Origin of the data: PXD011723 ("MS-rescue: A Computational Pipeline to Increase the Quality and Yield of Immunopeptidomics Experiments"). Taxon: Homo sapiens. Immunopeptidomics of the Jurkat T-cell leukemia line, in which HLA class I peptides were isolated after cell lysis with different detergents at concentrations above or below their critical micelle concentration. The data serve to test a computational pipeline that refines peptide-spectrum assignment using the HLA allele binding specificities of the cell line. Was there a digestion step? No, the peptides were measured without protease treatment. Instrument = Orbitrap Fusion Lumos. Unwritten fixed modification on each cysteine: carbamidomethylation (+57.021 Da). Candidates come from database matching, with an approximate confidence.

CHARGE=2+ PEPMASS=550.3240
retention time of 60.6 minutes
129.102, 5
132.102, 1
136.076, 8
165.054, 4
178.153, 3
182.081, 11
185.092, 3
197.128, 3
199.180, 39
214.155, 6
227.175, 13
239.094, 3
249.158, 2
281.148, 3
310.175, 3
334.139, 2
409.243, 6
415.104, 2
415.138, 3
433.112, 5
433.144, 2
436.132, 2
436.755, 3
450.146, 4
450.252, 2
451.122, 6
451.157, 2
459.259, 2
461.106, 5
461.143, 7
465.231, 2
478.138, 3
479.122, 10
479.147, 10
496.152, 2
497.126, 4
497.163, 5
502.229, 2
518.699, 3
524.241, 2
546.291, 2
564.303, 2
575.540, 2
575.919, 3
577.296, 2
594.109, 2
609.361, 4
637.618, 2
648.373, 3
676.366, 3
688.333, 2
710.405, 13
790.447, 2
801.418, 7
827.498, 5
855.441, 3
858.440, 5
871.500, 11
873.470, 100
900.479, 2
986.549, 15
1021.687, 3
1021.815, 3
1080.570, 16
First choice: IIYTSIVYK (99%)
Chemical formula: C54H86N10O14
Calculated mass: 1098.6325 Da
Bond coverage: 6 of 8
Neutral mass: 1098.633 Da
Marked peaks:
129.102, 5 [y1-H2O]
132.102, 1 [none]
136.076, 8 [imm Y]
165.054, 4 [none]
178.153, 3 [none]
182.081, 11 [none]
185.092, 3 [none]
197.128, 3 [none]
199.180, 39 [a2]
214.155, 6 [none]
227.175, 13 [b2]
239.094, 3 [none]
249.158, 2 [none]
281.148, 3 [none]
310.175, 3 [y2]
334.139, 2 [none]
409.243, 6 [y3]
415.104, 2 [none]
415.138, 3 [none]
433.112, 5 [none]
433.144, 2 [none]
436.132, 2 [none]
436.755, 3 [none]
450.146, 4 [none]
450.252, 2 [none]
451.122, 6 [none]
451.157, 2 [none]
459.259, 2 [none]
461.106, 5 [none]
461.143, 7 [none]
465.231, 2 [internal IYTS]
478.138, 3 [none]
479.122, 10 [none]
479.147, 10 [none]
496.152, 2 [none]
497.126, 4 [none]
497.163, 5 [none]
502.229, 2 [none]
518.699, 3 [none]
524.241, 2 [none]
546.291, 2 [none]
564.303, 2 [none]
575.540, 2 [none]
575.919, 3 [none]
577.296, 2 [none]
594.109, 2 [none]
609.361, 4 [y5]
637.618, 2 [none]
648.373, 3 [none]
676.366, 3 [none]
688.333, 2 [none]
710.405, 13 [y6]
790.447, 2 [none]
801.418, 7 [none]
827.498, 5 [none]
855.441, 3 [none]
858.440, 5 [none]
871.500, 11 [none]
873.470, 100 [y7]
900.479, 2 [none]
986.549, 15 [y8]
1021.687, 3 [none]
1021.815, 3 [none]
1080.570, 16 [none]